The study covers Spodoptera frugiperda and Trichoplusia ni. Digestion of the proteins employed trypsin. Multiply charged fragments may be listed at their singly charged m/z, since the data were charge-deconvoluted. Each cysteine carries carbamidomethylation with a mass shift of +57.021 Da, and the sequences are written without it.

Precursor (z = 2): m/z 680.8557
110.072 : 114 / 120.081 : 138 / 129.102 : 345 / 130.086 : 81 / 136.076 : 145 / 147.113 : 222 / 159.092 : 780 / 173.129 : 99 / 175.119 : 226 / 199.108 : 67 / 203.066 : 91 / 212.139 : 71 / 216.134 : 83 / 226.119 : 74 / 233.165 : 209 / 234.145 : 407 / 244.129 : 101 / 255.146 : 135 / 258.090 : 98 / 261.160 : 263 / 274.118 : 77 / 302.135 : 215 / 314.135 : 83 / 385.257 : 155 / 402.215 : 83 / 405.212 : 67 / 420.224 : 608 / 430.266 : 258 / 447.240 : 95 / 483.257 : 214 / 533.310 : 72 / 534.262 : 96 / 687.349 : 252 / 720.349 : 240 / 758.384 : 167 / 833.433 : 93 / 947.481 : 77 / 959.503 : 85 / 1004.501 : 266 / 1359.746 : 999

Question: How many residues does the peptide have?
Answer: A total of 13 residues.

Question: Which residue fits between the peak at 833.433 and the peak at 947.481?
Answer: A gap of 114.048 fits asparagine (N), residue mass 114.043.

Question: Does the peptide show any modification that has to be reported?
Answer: No, nothing to report.

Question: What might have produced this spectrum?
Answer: VGSLGNLSVETER
Certainty: very strong
Not ruled out: none found

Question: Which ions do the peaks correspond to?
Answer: a2 129.102 | y9 1004.501 | y6 720.349 | y1 175.119 | b3 244.129 | y4 534.262 | y7 833.433 | a3 216.134 | y8 947.481 | b3-H2O 226.119 | y3 405.212

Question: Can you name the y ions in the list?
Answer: y1, y3, y4, y6, y7, y8 and y9.

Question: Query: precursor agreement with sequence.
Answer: We calculate m/z 680.8570, so the error is -1.9 ppm.

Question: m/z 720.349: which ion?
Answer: mz=720.349; ion=y6; description=the last 6 residues (SVETER), charge 1+

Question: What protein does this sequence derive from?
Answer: Sepiapterin reductase (LOC118271674, A0A2H1WVE9, Spodoptera frugiperda), residues 108 to 120 (shared; other genes: 1).